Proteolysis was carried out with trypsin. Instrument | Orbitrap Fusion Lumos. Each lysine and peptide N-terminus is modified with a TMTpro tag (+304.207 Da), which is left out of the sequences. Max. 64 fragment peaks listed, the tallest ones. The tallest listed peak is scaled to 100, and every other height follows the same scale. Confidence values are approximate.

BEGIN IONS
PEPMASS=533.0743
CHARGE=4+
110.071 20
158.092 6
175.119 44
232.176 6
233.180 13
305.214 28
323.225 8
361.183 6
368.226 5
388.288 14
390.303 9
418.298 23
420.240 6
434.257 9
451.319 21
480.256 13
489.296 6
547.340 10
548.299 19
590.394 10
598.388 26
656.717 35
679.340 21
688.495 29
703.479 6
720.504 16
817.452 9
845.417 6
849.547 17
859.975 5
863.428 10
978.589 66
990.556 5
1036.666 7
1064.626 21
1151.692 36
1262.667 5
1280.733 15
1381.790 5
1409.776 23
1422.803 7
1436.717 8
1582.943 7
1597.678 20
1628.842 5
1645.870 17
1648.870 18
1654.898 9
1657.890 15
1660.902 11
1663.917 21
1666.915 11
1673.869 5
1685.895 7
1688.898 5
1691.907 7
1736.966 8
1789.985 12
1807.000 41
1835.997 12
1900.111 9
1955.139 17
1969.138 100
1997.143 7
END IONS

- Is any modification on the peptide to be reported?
  No modification to report.

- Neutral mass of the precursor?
  2128.268 Da. Working: subtract the proton mass 1.00728 from the m/z, then multiply by 4.

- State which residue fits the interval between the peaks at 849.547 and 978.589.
  A residue mass of 129.043, that of glutamate (E), matches the observed gap of 129.042.

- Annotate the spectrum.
  - y_1, 175.119
- y_3, 720.504
- y_4, 849.547
- y_5, 978.589
- y_8, 1582.943
- b_1, 418.298
- b_2, 547.340
- b_4, 1036.666
- b_5, 1151.692
- b_6, 1280.733
- b_7, 1409.776
- y_1-NH3, 158.092
- y_2-NH3, 590.394
- y_3-NH3, 703.479
- a_1, 390.303
- cleaved tag, 305.214

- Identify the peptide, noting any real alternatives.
  IEGKDEEIKR (confidence 0.99)